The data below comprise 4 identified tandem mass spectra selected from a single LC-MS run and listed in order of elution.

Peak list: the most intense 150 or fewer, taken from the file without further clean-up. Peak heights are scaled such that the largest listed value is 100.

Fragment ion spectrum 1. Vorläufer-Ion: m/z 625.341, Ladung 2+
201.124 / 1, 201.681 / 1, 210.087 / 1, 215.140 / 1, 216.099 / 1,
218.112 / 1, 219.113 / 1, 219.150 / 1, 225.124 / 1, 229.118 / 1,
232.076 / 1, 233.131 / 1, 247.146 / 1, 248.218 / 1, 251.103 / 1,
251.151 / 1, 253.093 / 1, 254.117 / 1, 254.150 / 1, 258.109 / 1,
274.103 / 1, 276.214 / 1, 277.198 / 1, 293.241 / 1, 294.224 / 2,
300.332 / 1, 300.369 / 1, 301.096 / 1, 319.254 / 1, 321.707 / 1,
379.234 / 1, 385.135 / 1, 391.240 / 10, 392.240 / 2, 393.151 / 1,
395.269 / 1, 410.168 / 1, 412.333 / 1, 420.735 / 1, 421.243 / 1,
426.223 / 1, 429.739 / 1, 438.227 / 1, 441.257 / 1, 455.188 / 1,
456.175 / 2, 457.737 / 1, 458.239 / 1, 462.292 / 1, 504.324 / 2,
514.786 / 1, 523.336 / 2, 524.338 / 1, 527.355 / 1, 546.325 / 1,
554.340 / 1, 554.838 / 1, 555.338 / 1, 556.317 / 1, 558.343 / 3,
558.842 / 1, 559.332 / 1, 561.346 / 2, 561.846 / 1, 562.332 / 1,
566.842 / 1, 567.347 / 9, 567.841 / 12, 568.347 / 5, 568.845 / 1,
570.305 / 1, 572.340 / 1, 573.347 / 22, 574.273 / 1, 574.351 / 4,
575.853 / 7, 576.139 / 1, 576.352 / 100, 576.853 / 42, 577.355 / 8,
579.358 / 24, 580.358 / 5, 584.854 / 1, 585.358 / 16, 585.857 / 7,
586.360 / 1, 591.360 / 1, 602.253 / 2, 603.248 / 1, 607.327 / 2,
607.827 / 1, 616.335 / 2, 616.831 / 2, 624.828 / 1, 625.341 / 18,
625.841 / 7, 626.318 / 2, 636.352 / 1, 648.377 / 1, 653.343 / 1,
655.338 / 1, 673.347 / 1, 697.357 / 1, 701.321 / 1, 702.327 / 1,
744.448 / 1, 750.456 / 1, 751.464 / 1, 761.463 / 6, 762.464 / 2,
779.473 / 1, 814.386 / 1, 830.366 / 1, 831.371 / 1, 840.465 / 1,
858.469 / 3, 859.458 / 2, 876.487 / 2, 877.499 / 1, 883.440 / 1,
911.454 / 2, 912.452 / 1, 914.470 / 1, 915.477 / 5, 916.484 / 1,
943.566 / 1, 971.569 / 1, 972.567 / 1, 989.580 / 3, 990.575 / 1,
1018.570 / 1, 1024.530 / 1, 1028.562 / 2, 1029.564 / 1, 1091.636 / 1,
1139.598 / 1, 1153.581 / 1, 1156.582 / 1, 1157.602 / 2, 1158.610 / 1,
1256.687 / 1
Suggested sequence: R[Label:13C(6)]IDIS[Phospho]PSTLR[Label:13C(6)], probability 0.99
Calculated monoisotopic mass: 1248.6630 Da
Annotated peaks: 201.12 = ID-CO internal, 215.14 = TL internal, 229.12 = ID internal, 248.22 = a2, 276.21 = b2, 277.20 = y2-NH3, 294.22 = y2, 391.24 = b3, 392.24 = b3+i, 395.27 = y3, 429.74 = b8-H3PO4^2, 504.32 = b4, 561.35 = y5-H2O, 562.33 = y5-NH3, 573.35 = b5-H3PO4, 574.35 = b5-H3PO4+i, 576.35 = p-H3PO4^2, 576.85 = p-H3PO4^2+i, 577.36 = p-H3PO4^2+2i, 579.36 = y5, 580.36 = y5+i, 616.34 = p-H2O^2, 625.34 = p^2, 625.84 = p^2+i, 648.38 = y6-H3PO4, 761.46 = y7-H3PO4, 762.46 = y7-H3PO4+i, 876.49 = y8-H3PO4, 971.57 = b9-H3PO4, 972.57 = b9-H3PO4+i, 989.58 = y9-H3PO4, 990.58 = y9-H3PO4+i

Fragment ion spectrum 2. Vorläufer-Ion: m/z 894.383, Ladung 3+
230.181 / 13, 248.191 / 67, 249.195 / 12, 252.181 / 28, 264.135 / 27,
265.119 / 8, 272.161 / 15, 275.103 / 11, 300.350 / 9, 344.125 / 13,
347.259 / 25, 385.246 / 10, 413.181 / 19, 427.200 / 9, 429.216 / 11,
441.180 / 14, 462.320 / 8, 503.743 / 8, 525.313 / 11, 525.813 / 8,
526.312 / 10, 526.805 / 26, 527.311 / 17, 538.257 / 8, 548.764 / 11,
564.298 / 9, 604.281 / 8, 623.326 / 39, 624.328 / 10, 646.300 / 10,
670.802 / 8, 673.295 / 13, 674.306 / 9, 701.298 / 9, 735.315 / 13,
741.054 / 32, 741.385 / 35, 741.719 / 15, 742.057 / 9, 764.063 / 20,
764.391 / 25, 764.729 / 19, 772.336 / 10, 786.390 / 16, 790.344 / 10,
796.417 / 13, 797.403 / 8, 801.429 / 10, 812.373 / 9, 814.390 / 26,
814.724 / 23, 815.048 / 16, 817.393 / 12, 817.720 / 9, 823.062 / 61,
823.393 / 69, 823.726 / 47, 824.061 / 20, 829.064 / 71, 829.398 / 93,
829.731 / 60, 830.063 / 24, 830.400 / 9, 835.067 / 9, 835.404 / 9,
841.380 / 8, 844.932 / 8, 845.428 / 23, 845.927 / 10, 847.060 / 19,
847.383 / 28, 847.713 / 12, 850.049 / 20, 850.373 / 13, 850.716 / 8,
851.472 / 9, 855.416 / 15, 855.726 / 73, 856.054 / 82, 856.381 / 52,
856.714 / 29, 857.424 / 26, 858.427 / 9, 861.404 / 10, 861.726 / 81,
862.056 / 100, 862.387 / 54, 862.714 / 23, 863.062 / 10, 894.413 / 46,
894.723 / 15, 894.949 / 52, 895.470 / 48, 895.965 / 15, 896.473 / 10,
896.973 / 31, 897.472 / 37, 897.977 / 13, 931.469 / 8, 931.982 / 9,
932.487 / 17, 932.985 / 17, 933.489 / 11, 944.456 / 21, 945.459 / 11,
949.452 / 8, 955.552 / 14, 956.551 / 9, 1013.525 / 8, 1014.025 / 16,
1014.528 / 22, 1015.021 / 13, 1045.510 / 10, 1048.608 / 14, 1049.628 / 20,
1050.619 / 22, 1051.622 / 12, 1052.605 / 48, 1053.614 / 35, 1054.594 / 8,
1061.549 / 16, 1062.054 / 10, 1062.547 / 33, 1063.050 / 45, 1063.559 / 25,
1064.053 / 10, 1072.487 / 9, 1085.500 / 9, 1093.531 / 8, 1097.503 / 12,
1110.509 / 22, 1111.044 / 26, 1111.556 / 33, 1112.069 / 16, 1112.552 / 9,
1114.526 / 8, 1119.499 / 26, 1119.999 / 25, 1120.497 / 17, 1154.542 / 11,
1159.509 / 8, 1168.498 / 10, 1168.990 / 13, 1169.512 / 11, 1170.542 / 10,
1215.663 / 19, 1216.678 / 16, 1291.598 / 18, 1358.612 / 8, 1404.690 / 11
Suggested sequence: R[Label:13C(6)]FPTDYASTS[Phospho]EDEFGSNR[Label:13C(6)]NS[Phospho]PK[Label:2H(4)], probability 0.85; R[Label:13C(6)]FPTDYASTS[Phospho]EDEFGS[Phospho]NR[Label:13C(6)]NSPK[Label:2H(4)], probability 0.10
The doubt is over which residue is modified.
Calculated monoisotopic mass: 2680.1184 Da
Annotated peaks (first sequence): 230.18 = y2-H2O, 248.19 = y2, 249.20 = y2+i, 265.12 = y4^2, 429.22 = b7^2, 548.76 = y9^2, 564.30 = y10-H3PO4^2, 604.28 = y10-H2O^2, 623.33 = b5, 624.33 = b5+i, 670.80 = y11^2, 735.32 = y12^2, 786.39 = b6, 851.47 = y8-H3PO4, 857.42 = b7, 858.43 = b7+i, 861.73 = p-H3PO4^3, 862.06 = p-H3PO4^3+i, 862.39 = p-H3PO4^3+2i, 944.46 = b8, 945.46 = b8+i, 949.45 = y8, 1045.51 = b9, 1114.53 = b10-H3PO4, 1168.50 = b20-H3PO4^2, 1168.99 = b20-H3PO4^2+i, 1358.61 = b12-H3PO4

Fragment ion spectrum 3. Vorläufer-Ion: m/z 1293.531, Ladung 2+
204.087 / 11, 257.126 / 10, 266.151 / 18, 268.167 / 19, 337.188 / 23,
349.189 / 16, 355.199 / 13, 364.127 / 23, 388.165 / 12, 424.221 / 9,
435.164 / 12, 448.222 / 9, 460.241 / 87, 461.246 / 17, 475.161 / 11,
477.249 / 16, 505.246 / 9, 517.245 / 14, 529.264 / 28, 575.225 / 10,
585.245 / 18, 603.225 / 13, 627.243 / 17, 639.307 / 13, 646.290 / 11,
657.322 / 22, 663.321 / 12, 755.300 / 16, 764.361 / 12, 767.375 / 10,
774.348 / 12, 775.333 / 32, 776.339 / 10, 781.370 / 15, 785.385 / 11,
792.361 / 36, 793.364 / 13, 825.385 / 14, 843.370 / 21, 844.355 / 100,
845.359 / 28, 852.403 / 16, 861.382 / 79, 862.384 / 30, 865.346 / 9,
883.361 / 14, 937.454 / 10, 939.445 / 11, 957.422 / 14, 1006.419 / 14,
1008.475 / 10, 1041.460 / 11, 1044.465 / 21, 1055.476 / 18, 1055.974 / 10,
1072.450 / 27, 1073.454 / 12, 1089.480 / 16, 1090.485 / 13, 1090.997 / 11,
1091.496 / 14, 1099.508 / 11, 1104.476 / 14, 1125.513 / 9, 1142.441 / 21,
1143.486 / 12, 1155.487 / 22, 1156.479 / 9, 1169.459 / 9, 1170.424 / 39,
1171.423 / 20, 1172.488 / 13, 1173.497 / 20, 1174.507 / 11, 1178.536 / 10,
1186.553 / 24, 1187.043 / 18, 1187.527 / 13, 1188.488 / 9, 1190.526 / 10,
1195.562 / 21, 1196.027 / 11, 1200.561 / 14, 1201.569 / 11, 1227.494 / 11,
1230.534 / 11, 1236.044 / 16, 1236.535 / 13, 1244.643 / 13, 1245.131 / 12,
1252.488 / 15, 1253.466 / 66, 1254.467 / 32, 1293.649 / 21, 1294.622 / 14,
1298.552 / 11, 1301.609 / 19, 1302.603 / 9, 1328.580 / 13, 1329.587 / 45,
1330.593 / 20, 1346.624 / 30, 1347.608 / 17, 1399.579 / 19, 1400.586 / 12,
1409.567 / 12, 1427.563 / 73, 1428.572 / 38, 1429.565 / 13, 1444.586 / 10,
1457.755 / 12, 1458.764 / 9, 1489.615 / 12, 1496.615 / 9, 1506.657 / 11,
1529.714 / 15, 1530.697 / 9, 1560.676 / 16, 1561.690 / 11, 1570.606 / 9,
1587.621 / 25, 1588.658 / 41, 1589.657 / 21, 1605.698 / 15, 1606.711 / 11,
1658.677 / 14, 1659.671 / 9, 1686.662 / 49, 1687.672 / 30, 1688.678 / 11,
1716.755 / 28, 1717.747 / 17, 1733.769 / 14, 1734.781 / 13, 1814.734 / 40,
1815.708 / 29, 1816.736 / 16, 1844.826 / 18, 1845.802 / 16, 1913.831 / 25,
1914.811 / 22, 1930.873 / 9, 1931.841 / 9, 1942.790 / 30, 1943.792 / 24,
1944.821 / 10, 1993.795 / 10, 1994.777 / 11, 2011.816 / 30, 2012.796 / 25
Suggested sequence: QGADR[Label:13C(6)]EES[Phospho]PMTGVC[Carbamidomethyl]VQQS[Phospho]PVASS, probability 0.95
Calculated monoisotopic mass: 2585.0272 Da
Annotated peaks: 257.13 = b3, 268.17 = PVA internal, 355.20 = PVAS internal, 364.13 = S[Phospho]PV internal, 388.17 = C[Carbamidomethyl]VQ internal, 435.16 = S[Phospho]PVA internal, 460.24 = y5, 461.25 = y5+i, 517.25 = b5-NH3, 529.26 = y6-H3PO4, 627.24 = y6, 646.29 = b6-NH3, 657.32 = y7-H3PO4, 663.32 = b6, 755.30 = y7, 764.36 = a7, 774.35 = b7-H2O, 775.33 = b7-NH3, 776.34 = b7-NH3+i, 785.39 = y8-H3PO4, 792.36 = b7, 793.36 = b7+i, 861.38 = b8-H3PO4, 862.38 = b8-H3PO4+i, 865.35 = y8-H2O, 883.36 = y8, 1044.47 = y10-H3PO4, 1089.48 = b10-H3PO4, 1090.49 = b10-H3PO4+i, 1091.50 = b10-H3PO4+2i, 1142.44 = y10, 1169.46 = b10-H2O, 1170.42 = b10-NH3, 1171.42 = b10-NH3+i, 1188.49 = b21-H2O^2, 1190.53 = b11-H3PO4, 1200.56 = y12-H3PO4, 1201.57 = y12-H3PO4+i, 1298.55 = y12, 1301.61 = y13-H3PO4, 1302.60 = y13-H3PO4+i, 1346.62 = b13-H3PO4, 1399.58 = y13, 1400.59 = y13+i, 1427.56 = b13-NH3, 1428.57 = b13-NH3+i, 1429.57 = b13-NH3+2i, 1444.59 = b13, 1506.66 = b14-H3PO4, 1529.71 = y15-H3PO4, 1587.62 = b14-NH3, 1605.70 = b15-H3PO4, 1606.71 = b15-H3PO4+i, 1686.66 = b15-NH3, 1687.67 = b15-NH3+i, 1688.68 = b15-NH3+2i, 1733.77 = b16-H3PO4, 1734.78 = b16-H3PO4+i, 1814.73 = b16-NH3, 1942.79 = b17-NH3, 1943.79 = b17-NH3+i

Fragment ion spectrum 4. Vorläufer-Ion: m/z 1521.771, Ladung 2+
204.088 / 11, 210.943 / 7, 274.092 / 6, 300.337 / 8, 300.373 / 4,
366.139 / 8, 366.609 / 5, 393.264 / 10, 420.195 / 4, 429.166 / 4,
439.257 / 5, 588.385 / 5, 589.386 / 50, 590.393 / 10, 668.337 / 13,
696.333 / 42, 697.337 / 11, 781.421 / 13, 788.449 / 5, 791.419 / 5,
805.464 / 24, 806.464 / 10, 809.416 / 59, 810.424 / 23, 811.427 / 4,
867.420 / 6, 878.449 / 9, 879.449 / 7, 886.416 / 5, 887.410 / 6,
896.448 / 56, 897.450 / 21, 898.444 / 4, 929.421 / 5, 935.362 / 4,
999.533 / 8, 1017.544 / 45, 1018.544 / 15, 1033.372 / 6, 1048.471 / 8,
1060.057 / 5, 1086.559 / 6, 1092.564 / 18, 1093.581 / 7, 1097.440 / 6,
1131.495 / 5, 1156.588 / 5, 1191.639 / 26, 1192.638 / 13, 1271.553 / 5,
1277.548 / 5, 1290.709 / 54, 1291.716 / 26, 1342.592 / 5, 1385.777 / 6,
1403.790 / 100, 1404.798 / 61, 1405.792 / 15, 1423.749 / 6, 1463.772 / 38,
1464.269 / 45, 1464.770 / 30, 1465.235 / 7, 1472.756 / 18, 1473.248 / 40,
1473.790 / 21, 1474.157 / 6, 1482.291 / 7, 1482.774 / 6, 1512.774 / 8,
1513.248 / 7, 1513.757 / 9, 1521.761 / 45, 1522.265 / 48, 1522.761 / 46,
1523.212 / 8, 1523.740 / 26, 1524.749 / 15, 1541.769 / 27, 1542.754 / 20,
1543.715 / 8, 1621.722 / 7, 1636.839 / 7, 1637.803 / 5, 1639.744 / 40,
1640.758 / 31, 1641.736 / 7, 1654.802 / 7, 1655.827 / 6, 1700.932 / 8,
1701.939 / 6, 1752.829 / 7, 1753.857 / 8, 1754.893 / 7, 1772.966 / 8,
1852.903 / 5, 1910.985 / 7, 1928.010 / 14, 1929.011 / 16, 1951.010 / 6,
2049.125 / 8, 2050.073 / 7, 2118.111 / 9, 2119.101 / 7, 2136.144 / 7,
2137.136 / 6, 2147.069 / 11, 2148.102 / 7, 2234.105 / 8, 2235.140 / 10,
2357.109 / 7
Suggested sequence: ASALSEHISPVVVIPAEASS[Phospho]PDSEPVLEK[Label:2H(4)], probability 0.90; ASALSEHISPVVVIPAEAS[Phospho]SPDSEPVLEK[Label:2H(4)], probability 0.05
The doubt is over which residue is modified.
Calculated monoisotopic mass: 3041.5148 Da
Annotated peaks (first sequence): 393.26 = y3, 439.26 = EPVL internal, 589.39 = y5, 590.39 = y5+i, 668.34 = a7, 696.33 = b7, 697.34 = b7+i, 781.42 = a8, 805.46 = y7, 806.46 = y7+i, 809.42 = b8, 810.42 = b8+i, 811.43 = b8+2i, 896.45 = b9, 897.45 = b9+i, 999.53 = y9-H2O, 1017.54 = y9, 1018.54 = y9+i, 1086.56 = y10-H3PO4, 1092.56 = b11, 1191.64 = b12, 1192.64 = b12+i, 1290.71 = b13, 1291.72 = b13+i, 1385.78 = b14-H2O, 1403.79 = b14, 1404.80 = b14+i, 1405.79 = b14+2i, 1512.77 = p-H2O^2, 1513.25 = p-NH3^2, 1513.76 = p-NH3^2+i, 1521.76 = p^2, 1522.27 = p^2+i, 1522.76 = p^2+2i, 1541.77 = y15-H3PO4, 1621.72 = y15-H2O, 1639.74 = y15, 1640.76 = y15+i, 1700.93 = b17, 1701.94 = b17+i, 1752.83 = y16, 1928.01 = b20-H3PO4, 1929.01 = b20-H3PO4+i, 2049.13 = y20-H3PO4, 2136.14 = y21-H3PO4, 2137.14 = y21-H3PO4+i, 2147.07 = y20, 2234.11 = y21

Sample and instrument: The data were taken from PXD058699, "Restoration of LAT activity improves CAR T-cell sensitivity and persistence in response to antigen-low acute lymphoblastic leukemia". The sample was taken from Homo sapiens. Recorded for this sample: strain: Jurkat (CD22BBz CAR clone) co-incubated with NALM6; material: cells; time: 15 min co-incubation; extract: phosphopeptides (TiO2 and Fe-NTA enrichment); fraction: high pH fraction 11. Protease for the digest: trypsin. Spectra were acquired by HCD fragmentation; the instrument was Q Exactive HF-X.